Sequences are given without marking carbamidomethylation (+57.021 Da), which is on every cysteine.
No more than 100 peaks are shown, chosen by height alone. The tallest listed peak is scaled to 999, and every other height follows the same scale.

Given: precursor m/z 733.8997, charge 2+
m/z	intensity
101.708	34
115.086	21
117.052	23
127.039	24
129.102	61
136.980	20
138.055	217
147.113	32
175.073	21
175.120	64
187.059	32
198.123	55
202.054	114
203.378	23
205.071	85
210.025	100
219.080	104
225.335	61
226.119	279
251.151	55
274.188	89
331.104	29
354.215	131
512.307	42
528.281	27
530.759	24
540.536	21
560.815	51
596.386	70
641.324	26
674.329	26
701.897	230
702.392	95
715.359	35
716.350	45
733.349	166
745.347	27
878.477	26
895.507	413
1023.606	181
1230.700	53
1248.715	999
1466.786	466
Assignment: AM[+15.9949]PQKGGNAPRPVK [90%]
Modifications: oxidation on M2 | Precursor mass error: +1.7 ppm | Share of listed intensity explained: 68% | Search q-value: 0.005 | Source protein: RNA annealing protein YRA1 (YRA1, Q12159) | Position in protein: 173-186 | Species: Saccharomyces cerevisiae | Measured neutral mass: 1465.785 Da
Labelled peaks: 129.102 [y1-H2O] | 147.113 [y1] | 198.123 [internal-PQ-CO] | 219.080 [b2] | 226.119 [internal-PQ] | 354.215 [internal-PQK] | 512.307 [y10^2] | 596.386 [y5] | 701.897 [precursor-CH4SO^2] | 702.392 [precursor-CH4SO^2 iso1] | 878.477 [y9-NH3] | 895.507 [y9] | 1023.606 [y10] | 1248.715 [y12] | 1466.786 [precursor]

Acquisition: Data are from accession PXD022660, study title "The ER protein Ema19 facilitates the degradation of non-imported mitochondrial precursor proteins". Organisms in this study: Chlamydomonas reinhardtii and Saccharomyces cerevisiae. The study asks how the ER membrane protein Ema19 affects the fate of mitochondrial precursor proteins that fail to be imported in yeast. Sample conditions: material: cell lysate; medium: full medium with 2% glucose; extract: GFP-Trap co-immunoprecipitation, on-bead tryptic digest. Digest: trypsin. MS/MS acquired on Q Exactive HF. Charge deconvolution was applied to those fragments whose charge was readable.